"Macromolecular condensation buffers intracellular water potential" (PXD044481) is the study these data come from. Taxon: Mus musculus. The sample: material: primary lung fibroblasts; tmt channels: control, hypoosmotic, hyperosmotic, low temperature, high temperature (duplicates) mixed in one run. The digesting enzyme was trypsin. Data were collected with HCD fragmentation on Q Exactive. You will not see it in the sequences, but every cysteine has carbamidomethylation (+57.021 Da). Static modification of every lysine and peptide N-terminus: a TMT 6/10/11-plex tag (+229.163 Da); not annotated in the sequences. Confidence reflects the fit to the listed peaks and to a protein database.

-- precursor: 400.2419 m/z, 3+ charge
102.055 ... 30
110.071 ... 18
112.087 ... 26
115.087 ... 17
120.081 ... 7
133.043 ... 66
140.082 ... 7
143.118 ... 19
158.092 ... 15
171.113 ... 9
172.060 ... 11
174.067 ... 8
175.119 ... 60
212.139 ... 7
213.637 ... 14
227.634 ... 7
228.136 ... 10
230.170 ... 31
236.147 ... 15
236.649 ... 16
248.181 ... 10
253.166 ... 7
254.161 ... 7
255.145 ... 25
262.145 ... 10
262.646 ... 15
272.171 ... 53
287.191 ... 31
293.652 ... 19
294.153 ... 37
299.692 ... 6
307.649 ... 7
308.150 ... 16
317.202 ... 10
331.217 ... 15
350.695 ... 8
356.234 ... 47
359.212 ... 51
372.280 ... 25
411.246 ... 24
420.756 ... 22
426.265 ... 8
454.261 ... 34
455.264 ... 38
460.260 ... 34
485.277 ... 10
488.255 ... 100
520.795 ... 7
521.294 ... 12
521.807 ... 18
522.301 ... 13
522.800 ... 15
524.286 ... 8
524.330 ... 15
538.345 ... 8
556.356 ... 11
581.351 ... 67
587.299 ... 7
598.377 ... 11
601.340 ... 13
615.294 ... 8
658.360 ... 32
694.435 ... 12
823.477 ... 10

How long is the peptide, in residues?
Peptide length = 8 residues.

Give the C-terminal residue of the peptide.
Arginine, written R.

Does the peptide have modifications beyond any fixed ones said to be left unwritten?
No reportable modification.

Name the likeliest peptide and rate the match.
EELGLRPR (99%)

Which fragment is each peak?
102.055 (imm. E) | 112.087 (imm. R-NH3) | 143.118 (int LG-CO) | 158.092 (y1-NH3) | 171.113 (int LG) | 175.119 (y1) | 230.170 (tag ion) | 254.161 (y2-H2O) | 255.145 (y2-NH3) | 272.171 (y2) | 299.692 (y5++) | 331.217 (a1) | 356.234 (y6++) | 359.212 (b1) | 411.246 (y3-NH3) | 420.756 (y7++) | 460.260 (a2) | 488.255 (b2) | 524.330 (y4-NH3) | 581.351 (y5-NH3) | 598.377 (y5) | 601.340 (b3) | 658.360 (b4) | 694.435 (y6-NH3) | 823.477 (y7-NH3)